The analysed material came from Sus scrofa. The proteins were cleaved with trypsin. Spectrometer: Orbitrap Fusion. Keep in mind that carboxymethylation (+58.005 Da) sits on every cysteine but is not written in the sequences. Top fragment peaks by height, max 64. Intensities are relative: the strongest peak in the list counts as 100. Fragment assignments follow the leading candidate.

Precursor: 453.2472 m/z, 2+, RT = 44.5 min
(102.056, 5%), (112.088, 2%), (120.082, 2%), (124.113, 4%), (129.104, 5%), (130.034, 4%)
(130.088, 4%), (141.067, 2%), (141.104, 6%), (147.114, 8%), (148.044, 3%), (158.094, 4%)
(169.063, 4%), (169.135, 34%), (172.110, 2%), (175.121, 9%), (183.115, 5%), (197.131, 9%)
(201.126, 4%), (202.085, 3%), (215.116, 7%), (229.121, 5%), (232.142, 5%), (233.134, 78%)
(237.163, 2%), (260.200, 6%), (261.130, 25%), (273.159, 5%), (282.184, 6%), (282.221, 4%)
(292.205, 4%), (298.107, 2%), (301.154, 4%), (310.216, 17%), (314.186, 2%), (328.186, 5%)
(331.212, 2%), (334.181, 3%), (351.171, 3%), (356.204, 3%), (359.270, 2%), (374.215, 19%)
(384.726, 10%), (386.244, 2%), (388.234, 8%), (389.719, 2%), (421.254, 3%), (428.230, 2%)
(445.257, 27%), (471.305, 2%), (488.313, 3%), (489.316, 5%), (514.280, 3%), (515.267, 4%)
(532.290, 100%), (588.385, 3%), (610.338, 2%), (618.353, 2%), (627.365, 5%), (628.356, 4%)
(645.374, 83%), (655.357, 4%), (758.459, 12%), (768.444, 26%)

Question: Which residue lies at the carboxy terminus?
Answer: Residue: arginine (R).

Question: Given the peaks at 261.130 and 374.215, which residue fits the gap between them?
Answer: The spacing comes out at 113.085. That corresponds to leucine or isoleucine (L/I), residue mass 113.084.

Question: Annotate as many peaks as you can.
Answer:
mz,ion
175.121,y1
232.142,y2
331.212,y3
388.234,y4
445.257,y5
532.290,y6
645.374,y7
758.459,y8
261.130,b2
374.215,b3
158.094,y1-NH3
215.116,y2-NH3
314.186,y3-NH3
428.230,y5-NH3
514.280,y6-H2O
515.267,y6-NH3
627.365,y7-H2O
197.131,b2-CH4SO
310.216,b3-CH4SO
356.204,b3-H2O
233.134,a2
421.254,precursor-CH4SO++
183.115,int(LS-H2O)
201.126,int(LS)
202.085,int(SGG)
301.154,int(SGGV)
112.088,imm(R-NH3)

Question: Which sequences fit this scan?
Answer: M(+15.99)LLSGGVGR [99%]

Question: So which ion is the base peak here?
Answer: The peak at m/z 532.290 belongs to y6, i.e. the last 6 residues (SGGVGR), charge 1+.

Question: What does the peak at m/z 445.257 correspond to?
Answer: Ion y5 is the peak at m/z 445.257: the last 5 residues (GGVGR), charge 1+.

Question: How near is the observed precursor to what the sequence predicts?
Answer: Compared with the calculated m/z (453.2473), the error amounts to -0.2 ppm.

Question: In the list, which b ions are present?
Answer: b2 and b3.